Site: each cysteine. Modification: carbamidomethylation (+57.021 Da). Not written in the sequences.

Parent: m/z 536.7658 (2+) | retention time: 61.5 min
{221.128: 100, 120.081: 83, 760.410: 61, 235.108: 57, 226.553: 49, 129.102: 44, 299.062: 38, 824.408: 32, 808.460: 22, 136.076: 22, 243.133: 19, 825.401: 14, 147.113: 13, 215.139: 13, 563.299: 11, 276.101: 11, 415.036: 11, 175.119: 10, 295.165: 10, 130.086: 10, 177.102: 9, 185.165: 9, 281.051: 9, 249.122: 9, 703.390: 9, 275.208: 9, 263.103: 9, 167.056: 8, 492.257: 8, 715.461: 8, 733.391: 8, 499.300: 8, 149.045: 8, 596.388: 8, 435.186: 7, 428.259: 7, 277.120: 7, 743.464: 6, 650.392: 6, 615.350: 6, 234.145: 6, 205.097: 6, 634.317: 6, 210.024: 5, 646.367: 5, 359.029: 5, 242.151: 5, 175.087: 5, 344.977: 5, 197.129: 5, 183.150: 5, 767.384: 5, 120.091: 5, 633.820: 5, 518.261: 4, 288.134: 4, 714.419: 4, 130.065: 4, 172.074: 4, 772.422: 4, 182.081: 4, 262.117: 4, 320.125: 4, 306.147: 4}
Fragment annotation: 175.119 = y(1) +R, 492.257 = y(4) +GLM(ox), 563.299 = y(5) +A, 767.384 = y(7) +GF, 824.408 = y(8) +G, 249.122 = b(2) +TF, 306.147 = b(3) +G, 428.259 = y(4)-CH4SO, 499.300 = y(5)-CH4SO, 646.367 = y(6)-CH4SO, 703.390 = y(7)-CH4SO, 760.410 = y(8)-CH4SO, 288.134 = b(3)-H2O, 221.128 = a(2), 242.151 = internal-AGL, 262.117 = internal-FGG, 120.081 = immonium F
Likeliest peptide: TFGGFAGLM(ox)R (uncertain, 50%)

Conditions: The sample was sourced from Fervidobacterium changbaicum. Sample conditions: strain: CBS-1; genome: CP026721. Digestion enzyme: trypsin. Measurements were performed with Orbitrap Exploris 480 as the instrument.